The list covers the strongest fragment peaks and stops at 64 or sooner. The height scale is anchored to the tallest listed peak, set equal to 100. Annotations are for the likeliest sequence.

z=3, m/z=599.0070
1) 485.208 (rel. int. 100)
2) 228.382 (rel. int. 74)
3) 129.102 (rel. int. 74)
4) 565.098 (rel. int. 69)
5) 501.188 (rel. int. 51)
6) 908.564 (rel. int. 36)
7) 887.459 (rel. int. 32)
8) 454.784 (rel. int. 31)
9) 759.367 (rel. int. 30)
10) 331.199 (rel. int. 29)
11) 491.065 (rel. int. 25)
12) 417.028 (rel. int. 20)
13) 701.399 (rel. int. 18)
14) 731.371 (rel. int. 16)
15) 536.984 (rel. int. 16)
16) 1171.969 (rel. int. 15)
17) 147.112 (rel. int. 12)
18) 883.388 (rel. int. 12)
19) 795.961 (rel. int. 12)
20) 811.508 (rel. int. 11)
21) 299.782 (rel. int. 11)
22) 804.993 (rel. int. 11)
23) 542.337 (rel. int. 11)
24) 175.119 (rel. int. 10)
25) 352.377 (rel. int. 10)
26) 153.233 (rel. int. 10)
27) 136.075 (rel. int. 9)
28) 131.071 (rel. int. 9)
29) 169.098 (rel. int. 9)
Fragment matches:
147.112 y1 +K
331.199 y3 +PS
811.508 y8
908.564 y9 +P
454.784 y9^2
804.993 y15^2
536.984 y15^3
759.367 b7
887.459 b8 +K
129.102 y1-H2O
795.961 y15-H2O^2
731.371 a7
Hits:
#1 ADSRESLKPAAKPLPSK	90%
Monoisotopic mass: 1793.9999 Da
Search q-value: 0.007
Neutral mass: 1793.999 Da
Order not shown by the fragments: A1-D2, S3-L7, A10-L14, P15-S16

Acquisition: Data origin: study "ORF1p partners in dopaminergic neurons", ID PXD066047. Species in the dataset: Homo sapiens and Mus musculus. The study identifies protein partners of endogenous LINE-1 ORF1p in differentiated dopaminergic neurons (human LUHMES and mouse MN9D) by immunoprecipitation with ORF1p antibodies versus rabbit IgG control, followed by quantitative LC-MS/MS. Lysates of differentiated neurons immunoprecipitated with antibody-coupled magnetic beads (ORF1p or IgG), on-bead trypsin/LysC digestion, C18 StageTip cleanup; nanoLC C18 50 cm, Orbitrap Exploris 480, DDA (LUHMES) or DIA (MN9D). Conditions of this sample: material: differentiated dopaminergic neurons. The protein sample was treated with trypsin for digestion. Fragmentation was carried out by HCD, with Orbitrap Exploris 480 as the instrument.